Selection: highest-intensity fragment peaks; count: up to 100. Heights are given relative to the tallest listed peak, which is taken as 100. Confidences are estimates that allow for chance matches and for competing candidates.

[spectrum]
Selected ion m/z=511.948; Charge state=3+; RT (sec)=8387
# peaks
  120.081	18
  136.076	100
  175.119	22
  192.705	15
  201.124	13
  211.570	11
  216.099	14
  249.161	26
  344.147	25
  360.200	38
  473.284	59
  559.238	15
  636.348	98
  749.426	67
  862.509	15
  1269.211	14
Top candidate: NTLDDLLLYINAR
Reliability: almost certain
Chemical formula: C68H112N18O22 | Monoisotopic mass: 1532.8199 Da | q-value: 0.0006 | Protein: Olfactomedin-4 (OLFM4, Q6UX06) | Protein positions: 307-319 | Taxon: Homo sapiens | Observed mass: 1532.822 Da | Peptide ends: one end was not made by the enzyme | Order not shown by the fragments: N1-T2, L3-D5, N11-A12
Peaks accounted for: y1 (175.12) | y3 (360.20) | y4 (473.28) | y5 (636.35) | y6 (749.43) | y7 (862.51) | b2 (216.10) | b5 (559.24) | internal LDD (344.15) | immonium Y (136.08)

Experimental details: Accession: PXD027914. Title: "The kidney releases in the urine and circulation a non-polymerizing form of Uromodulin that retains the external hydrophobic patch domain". Material from Homo sapiens was analysed. Experimental condition: material: urine; method: Orbitrap Exploris 480, FAIMS 3 compensation voltages, 180 min gradient. Proteins were digested with trypsin. Fragmentation = HCD.